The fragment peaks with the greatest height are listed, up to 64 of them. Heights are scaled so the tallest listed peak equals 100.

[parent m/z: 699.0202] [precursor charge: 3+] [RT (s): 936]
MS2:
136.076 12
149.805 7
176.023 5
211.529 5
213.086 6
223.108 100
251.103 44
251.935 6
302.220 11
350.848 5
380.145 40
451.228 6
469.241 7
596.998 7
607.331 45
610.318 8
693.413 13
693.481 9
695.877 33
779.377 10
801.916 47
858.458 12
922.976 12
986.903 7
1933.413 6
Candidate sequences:
1. SYELPDGQVITIGDERFR (confidence 0.90)
Modifications: none
Chemical formula: C92H143N25O31
Precursor mass error: +0.3 ppm
Backbone bonds with an ion: 6 of 17
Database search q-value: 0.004
Measured neutral mass: 2094.039 Da
Stretches of unproven order: S1-Y2, P5-D6, G7-I12, G13-D14, E15-R18
Fragment matches: 223.11 = a2, 801.92 = y14^2, 607.33 = y4, 251.10 = b2, 380.15 = b3, 695.88 = y12^2, 858.46 = y15^2, 136.08 = immonium Y, 922.98 = y16^2, 779.38 = y6, 610.32 = int PDGQVI, 213.09 = int PD

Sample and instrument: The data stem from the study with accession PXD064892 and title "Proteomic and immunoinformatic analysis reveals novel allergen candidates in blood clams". Protein digestion was performed with trypsin. Spectra were acquired on Orbitrap Exploris 240.